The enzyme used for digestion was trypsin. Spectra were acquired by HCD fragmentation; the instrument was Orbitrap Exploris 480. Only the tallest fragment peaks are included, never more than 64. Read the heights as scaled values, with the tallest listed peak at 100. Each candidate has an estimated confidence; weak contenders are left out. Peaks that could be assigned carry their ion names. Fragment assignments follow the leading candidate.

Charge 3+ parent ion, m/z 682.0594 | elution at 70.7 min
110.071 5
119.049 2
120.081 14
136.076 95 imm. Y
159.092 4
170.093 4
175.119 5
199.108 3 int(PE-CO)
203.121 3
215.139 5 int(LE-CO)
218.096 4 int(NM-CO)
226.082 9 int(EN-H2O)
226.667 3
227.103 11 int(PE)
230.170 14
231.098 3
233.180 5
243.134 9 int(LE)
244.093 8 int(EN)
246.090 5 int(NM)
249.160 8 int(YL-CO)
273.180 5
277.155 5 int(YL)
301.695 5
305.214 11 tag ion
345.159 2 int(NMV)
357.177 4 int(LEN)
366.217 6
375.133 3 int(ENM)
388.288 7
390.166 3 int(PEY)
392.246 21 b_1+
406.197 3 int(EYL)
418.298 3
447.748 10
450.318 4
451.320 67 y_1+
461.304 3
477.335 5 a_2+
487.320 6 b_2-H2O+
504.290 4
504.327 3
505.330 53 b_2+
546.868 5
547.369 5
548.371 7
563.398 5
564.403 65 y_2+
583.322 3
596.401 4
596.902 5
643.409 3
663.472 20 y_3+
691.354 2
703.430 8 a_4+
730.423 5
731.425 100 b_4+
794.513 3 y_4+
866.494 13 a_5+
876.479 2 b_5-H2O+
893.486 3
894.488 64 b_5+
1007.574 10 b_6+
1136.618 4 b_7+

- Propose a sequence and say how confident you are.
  {"(tmtpro)-SLPEYLENMVIK(tmtpro)": 0.99}

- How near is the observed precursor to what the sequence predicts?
  Using the theoretical m/z of 682.0597, one obtains an error of -0.4 ppm.

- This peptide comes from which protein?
  THO complex subunit 1 (THOC1, Q96FV9), residues 517 to 528.

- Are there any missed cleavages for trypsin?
  No missed sites.

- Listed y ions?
  y1, y2, y3 and y4.